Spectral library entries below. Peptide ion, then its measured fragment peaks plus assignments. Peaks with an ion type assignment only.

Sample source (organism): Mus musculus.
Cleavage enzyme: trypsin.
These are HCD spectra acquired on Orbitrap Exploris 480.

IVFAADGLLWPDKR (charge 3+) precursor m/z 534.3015
120.0808		45 imm(F)
159.0917		10 imm(W)
175.1189		11 y1
185.1649		100 a2
213.1599		35 b2
286.1405		5 DGL internal
303.2141		50 y2
405.1780		5 FAAD internal
492.7849		7 y8++
515.2941		49 y4
585.8179		15 y10++
621.3366		18 y11++
694.8702		35 y12++
701.3735		50 y5
744.4086		6 y13++
814.4572		41 y6
927.5422		6 y7
984.5628		19 y8
1099.5913		17 y9
1170.6276		16 y10
1241.6694		6 y11
Certainty: 99%

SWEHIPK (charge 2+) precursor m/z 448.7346
110.0714		44 imm(H)
129.1023		48 y1-H2O
130.0866		16 y1-NH3
147.1130		37 y1
226.1552		23 y2-H2O
244.1656		98 y2
246.1241		100 a2
274.1187		41 b2
312.1766		10 y5++
357.2493		18 y3
362.1812		7 EHI-H2O internal
380.1935		64 EHI internal
396.7035		15 y6-NH3++
405.2196		24 y6++
453.1854		7 WEH internal
494.3071		14 y4
512.2226		14 a4
540.2188		44 b4
605.3383		10 y5-H2O
623.3531		65 y5
625.3069		13 a5
653.3047		28 b5
809.4261		7 y6
Certainty: 99%

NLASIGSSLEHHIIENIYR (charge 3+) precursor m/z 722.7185
110.0716		6 imm(H)
136.0752		8 imm(Y)
175.1185		10 y1
200.1394		84 a2
228.1344		58 b2
282.1457		5 b3-NH3
299.1720		24 b3
368.1938		13 b4-H2O
386.2053		8 b4
597.8187		8 y9++
694.3531		7 y5
762.4047		5 y12++
762.9007		7 y12++ isotope
792.4083		6 b15-H2O++
805.9177		13 y13++
807.4387		16 y6
825.4212		5 y14-H2O++
834.4291		76 y14++
890.9709		29 y15++
920.5237		12 y7
925.9755		6 y16-NH3++
934.4877		77 y16++
961.0027		11 y17-H2O++
970.0061		100 y17++
1057.5776		21 y8
1194.6438		11 y9
1323.6864		6 y10
Certainty: 99%

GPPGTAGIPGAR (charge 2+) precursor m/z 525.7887
127.0868		72 a2
155.0817		45 b2
173.0927		4 TA internal
175.1195		9 y1
252.1344		4 b3
309.1540		3 b4
400.2313		12 y4
410.2067		3 b5
439.7455		4 y10-H2O++
448.7567		5 y10++
481.2408		3 b6
497.2764		13 y11++
570.3376		13 y6
633.3378		3 b8-H2O
641.3745		12 y7
742.4236		9 y8
799.4434		20 y9
878.4814		9 y10-H2O
896.4960		100 y10
Certainty: 99%